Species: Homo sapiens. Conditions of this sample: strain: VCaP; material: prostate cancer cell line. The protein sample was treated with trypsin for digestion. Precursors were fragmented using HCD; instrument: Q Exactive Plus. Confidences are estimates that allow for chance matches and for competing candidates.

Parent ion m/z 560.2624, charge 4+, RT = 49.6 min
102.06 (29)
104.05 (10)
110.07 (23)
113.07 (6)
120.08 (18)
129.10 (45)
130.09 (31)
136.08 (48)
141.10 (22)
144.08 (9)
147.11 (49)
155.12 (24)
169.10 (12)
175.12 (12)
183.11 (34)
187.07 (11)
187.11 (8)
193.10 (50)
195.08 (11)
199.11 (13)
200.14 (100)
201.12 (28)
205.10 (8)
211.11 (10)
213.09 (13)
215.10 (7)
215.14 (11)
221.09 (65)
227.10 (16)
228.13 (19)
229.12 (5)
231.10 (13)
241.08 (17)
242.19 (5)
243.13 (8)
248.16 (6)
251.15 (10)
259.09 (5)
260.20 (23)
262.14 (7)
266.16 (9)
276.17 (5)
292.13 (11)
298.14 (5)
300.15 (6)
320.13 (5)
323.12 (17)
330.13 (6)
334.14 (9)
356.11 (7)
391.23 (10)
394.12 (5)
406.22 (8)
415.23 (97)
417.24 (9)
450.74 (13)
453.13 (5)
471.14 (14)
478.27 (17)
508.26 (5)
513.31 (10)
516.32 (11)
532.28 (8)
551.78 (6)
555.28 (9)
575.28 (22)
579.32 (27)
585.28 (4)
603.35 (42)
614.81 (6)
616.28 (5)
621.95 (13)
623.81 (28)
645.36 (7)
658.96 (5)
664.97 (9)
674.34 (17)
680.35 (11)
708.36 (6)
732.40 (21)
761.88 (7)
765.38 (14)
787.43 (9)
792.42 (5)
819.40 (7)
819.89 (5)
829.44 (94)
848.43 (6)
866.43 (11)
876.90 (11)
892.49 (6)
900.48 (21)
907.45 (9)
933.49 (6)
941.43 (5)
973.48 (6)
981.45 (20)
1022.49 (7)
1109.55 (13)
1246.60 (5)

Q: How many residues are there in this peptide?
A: A total of 19 residues.

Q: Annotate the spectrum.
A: 147.11 is y(1), 260.20 is y(2), 391.23 is y(3), 478.27 is y(4), 579.32 is y(5), 708.36 is y(6), 765.38 is y(7), 866.43 is y(8), 981.45 is y(9), 1109.55 is y(10), 555.28 is y(10)++, 1246.60 is y(11), 623.81 is y(11)++, 680.35 is y(12)++, 761.88 is y(13)++, 508.26 is y(13)+++, 819.40 is y(14)++, 876.90 is y(15)++, 941.43 is y(16)++, 228.13 is b(2), 129.10 is y(1)-H2O, 130.09 is y(1)-NH3, 242.19 is y(2)-H2O, 848.43 is y(8)-H2O, 614.81 is y(11)-H2O++, 211.11 is b(2)-NH3, 200.14 is a(2), 320.13 is int. TSM, 394.12 is int. DDY, 102.06 is imm(E), 104.05 is imm(M), 110.07 is imm(H), 136.08 is imm(Y)

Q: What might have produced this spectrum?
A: NLEEDDYLHKDTGETSMLK
Chance of being right: 99%
Probably co-isolated: GYAPESVLER (2+), giving 175.12 is y(1), 221.09 is b(2), 292.13 is b(3), 417.24 is y(3), 516.32 is y(4), 603.35 is y(5), 829.44 is y(7), 900.48 is y(8)